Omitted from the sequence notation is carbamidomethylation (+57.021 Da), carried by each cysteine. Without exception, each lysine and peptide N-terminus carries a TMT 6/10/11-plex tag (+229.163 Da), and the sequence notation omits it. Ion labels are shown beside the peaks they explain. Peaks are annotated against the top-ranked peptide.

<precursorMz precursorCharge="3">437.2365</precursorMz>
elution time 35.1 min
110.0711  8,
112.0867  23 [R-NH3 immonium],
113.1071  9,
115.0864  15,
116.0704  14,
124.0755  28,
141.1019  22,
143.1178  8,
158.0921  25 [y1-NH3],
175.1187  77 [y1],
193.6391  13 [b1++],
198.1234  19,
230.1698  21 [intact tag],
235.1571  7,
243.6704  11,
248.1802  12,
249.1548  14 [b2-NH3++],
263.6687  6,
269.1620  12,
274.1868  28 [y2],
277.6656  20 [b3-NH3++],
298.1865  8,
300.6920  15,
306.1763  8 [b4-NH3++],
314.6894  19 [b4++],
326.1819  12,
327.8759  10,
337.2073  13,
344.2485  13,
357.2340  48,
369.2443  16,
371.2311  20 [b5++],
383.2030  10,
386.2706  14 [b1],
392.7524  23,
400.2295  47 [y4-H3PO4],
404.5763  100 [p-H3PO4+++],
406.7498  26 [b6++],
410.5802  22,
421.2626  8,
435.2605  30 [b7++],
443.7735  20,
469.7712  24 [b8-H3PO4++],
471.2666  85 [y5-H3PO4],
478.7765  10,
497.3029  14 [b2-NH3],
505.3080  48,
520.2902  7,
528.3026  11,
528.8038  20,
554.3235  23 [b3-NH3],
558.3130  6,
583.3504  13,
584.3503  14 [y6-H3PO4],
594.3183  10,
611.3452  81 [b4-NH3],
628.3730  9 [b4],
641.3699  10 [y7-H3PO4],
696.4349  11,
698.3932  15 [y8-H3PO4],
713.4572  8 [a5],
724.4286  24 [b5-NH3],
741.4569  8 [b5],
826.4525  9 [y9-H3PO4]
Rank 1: RQGGLAGS[+79.9663]VR
Chance of being right: 99%
Modifications: phosphorylation on S8
Error: +0.8 ppm
Intensity explained: 61%
Protein: Caveolae-associated protein 3 (CAVIN3, Q969G5)
Protein's organism: Homo sapiens
Measured neutral mass: 1308.688 Da
Residues the ladder does not order: Q2-G4

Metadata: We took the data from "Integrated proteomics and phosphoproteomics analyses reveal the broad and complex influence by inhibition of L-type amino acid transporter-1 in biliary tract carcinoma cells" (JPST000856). Sample species: Homo sapiens. The sample: strain: HuCCT1; material: biliary tract cancer cells; extract: IMAC phosphopeptide enrichment. The protein sample was treated with trypsin for digestion. What were the spectra measured on? Q Exactive.